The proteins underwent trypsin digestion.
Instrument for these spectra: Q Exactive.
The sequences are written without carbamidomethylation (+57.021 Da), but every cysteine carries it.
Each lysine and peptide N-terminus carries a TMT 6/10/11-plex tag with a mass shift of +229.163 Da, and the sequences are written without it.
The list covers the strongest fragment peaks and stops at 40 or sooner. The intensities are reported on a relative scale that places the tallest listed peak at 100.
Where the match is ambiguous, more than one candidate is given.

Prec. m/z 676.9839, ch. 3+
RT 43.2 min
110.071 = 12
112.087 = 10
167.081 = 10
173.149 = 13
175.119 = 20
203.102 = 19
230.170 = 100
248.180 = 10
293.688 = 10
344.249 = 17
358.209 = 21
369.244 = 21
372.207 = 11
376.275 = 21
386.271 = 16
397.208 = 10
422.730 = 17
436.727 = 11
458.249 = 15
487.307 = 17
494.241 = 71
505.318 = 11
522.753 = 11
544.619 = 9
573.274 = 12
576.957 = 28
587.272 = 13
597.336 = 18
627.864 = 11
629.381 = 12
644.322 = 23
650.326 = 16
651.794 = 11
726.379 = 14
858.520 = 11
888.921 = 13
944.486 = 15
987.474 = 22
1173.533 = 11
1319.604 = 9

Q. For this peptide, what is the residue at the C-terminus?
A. S, serine.

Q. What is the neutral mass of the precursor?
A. Computed: 2027.930 Da. Method: (m/z − 1.00728) × 3.

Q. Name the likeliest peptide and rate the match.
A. RPMEEDGEEKS(ph)PS
Reliability: confident, 98%
Other contenders: none close

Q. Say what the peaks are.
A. {"y2": 203.102, "b1": 386.271, "b4 2+": 372.207, "b5 2+": 436.727, "b6": 987.474, "b6 2+": 494.241, "b7 2+": 522.753, "b8": 1173.533, "b8 2+": 587.272, "b9 2+": 651.794, "y4-H3PO4": 629.381, "y7-H3PO4": 944.486, "b3-NH3": 597.336, "b4-NH3": 726.379, "prec-H3PO4 3+": 644.322, "imm. R-NH3": 112.087, "cleaved tag": 230.170}

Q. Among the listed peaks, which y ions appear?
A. y2.